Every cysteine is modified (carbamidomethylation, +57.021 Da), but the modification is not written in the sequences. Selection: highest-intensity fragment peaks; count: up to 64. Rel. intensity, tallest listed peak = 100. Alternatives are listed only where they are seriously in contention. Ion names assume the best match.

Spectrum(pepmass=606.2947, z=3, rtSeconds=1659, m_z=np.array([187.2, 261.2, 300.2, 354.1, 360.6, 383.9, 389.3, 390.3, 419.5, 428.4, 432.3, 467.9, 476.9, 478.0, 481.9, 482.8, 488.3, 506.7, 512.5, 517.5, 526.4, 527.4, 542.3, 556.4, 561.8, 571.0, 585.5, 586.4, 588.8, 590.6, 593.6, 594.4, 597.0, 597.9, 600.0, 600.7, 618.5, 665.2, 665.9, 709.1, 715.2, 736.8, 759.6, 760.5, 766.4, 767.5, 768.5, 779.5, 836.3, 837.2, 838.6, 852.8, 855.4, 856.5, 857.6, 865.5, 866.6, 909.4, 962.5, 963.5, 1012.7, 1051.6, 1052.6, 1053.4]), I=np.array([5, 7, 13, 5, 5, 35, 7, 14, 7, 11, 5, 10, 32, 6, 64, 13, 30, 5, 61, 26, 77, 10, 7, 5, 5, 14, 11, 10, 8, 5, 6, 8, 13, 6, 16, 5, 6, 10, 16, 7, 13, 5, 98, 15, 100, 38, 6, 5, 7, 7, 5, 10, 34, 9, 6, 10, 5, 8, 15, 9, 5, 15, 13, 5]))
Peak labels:
y2: 261.2
b2: 300.2
y6^2+: 383.9
y3: 389.3
b7^2+: 428.4
b8-H2O^2+: 467.9
b8^2+: 476.9
y8^2+: 481.9
y4: 488.3
b9-H2O^2+: 517.5
b9^2+: 526.4
b11^2+: 665.2
y12^2+: 709.1
b12^2+: 715.2
y13^2+: 759.6
y6: 766.4
y6 M+1: 767.5
y14^2+: 852.8
b7: 855.4
b7 M+1: 856.5
y7: 865.5
y7 M+1: 866.6
y8: 962.5
y8 M+1: 963.5
b9: 1051.6
Leading candidate: LWTGHEMPVYDVQNK
Confidence: 99%
Modifications: none
Formula: C82H121N21O24S
Error: +0.5 ppm
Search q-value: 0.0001
Precursor neutral mass: 1815.862 Da

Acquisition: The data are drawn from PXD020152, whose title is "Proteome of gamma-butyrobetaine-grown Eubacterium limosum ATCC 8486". The sample analysed here came from Eubacterium limosum. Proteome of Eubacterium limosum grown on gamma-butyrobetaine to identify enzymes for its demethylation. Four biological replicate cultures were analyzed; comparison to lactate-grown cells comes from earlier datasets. Sample details: strain: ATCC 8486; genome: CP019962.1; material: cells; treatment: gamma-butyrobetaine as growth substrate; dose: 50 mM; medium: defined anaerobic low salt medium. Digest: trypsin. Acquired on Orbitrap Fusion. Low-resolution MS/MS; allow 0.5 m/z on fragment masses.